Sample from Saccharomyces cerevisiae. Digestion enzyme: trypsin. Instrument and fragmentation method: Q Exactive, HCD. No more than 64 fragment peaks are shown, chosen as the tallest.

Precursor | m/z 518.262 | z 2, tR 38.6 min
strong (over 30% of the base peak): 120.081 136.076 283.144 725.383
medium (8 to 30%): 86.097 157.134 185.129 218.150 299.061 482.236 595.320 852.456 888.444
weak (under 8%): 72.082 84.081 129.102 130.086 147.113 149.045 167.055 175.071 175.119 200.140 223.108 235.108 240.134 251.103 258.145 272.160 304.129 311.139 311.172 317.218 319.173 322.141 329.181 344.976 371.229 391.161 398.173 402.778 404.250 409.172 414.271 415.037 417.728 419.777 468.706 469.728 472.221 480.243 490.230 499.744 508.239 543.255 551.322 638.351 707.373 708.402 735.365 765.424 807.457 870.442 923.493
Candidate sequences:
1. FYSSFSVAK, 99%
Chemical formula: C50H70N10O14
Calculated monoisotopic mass: 1034.5073 Da
Explained intensity: 66%
Bond coverage: 8 of 8
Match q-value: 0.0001
Fragment ions: 72.082 [imm V], 84.081 [imm K-NH3], 120.081 [imm F], 129.102 [y1-H2O], 130.086 [y1-NH3], 136.076 [imm Y], 147.113 [y1], 175.071 [int. SS], 200.140 [y2-H2O], 218.150 [y2], 223.108 [int. YS-CO], 235.108 [int. SF], 240.134 [int. SVA-H2O], 251.103 [int. YS], 258.145 [int. SVA], 283.144 [a2], 304.129 [int. SSF-H2O], 311.139 [b2], 317.218 [y3], 322.141 [int. SSF], 398.173 [b3], 404.250 [y4], 409.172 [int. SSFS], 551.322 [y5], 638.351 [y6], 707.373 [y7-H2O], 725.383 [y7], 870.442 [y8-H2O], 888.444 [y8]
Likely also present: LASGLLYSGR (2+), giving 175.119 [y1], 185.129 [b2], 272.160 [b3], 319.173 [y3], 329.181 [b4], 482.236 [y4], 595.320 [y5], 708.402 [y6], 765.424 [y7], 852.456 [y8], 923.493 [y9]